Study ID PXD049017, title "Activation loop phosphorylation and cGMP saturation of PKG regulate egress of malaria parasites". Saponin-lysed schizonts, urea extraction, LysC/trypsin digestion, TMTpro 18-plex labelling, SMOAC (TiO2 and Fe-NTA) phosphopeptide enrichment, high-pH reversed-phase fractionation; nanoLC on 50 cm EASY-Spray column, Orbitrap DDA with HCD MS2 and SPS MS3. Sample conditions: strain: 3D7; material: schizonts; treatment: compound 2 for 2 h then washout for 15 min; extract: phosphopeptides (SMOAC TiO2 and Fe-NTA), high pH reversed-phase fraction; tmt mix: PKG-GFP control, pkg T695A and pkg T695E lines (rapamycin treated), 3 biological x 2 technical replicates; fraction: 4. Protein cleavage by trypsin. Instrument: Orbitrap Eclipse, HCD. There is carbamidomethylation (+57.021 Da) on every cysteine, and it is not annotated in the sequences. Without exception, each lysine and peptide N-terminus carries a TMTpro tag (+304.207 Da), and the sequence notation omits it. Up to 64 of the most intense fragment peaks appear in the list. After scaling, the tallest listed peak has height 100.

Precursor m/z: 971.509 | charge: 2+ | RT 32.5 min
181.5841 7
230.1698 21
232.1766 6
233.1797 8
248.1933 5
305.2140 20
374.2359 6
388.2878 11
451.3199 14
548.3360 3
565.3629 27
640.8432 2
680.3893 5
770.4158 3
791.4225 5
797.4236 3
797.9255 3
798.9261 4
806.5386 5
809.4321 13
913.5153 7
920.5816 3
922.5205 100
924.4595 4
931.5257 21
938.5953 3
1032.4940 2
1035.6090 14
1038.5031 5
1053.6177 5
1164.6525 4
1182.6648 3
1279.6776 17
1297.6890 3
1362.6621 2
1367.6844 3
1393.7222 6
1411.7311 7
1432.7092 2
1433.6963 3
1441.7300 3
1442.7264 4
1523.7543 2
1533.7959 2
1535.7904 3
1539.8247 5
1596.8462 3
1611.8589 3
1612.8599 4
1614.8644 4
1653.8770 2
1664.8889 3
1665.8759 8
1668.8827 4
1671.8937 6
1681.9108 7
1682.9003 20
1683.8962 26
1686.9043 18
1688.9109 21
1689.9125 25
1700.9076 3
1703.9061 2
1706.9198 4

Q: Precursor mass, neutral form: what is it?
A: The value is 1941.003 Da, the product of (m/z − 1.00728) and 2.

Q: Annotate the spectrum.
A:
ion	m/z
intact tag	305.2140
y1	451.3199
y2-NH3	548.3360
y2	565.3629
y3	680.3893
y4-H2O	791.4225
b2-H3PO4	806.5386
y4	809.4321
b3-H3PO4	920.5816
prec-H3PO4^2	922.5205
y5	924.4595
b4-H3PO4	1035.6090
y6	1038.5031
b5-H3PO4	1164.6525
b6-H3PO4	1279.6776
b7-H3PO4	1393.7222

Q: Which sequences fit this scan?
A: S[Phospho]KNDEDNK
Confidence: very strong
Competing matches: none in contention

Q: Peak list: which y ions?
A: y1, y2, y3, y4, y5 and y6.

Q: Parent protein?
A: Uncharacterized protein (PF3D7_0521000, Q8I3Q2), residues 292 to 299.

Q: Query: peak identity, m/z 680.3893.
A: m/z 680.3893 is labelled y3, which refers to the last 3 residues (DNK), charge 1+.

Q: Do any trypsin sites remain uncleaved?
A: 1 missed, following K2.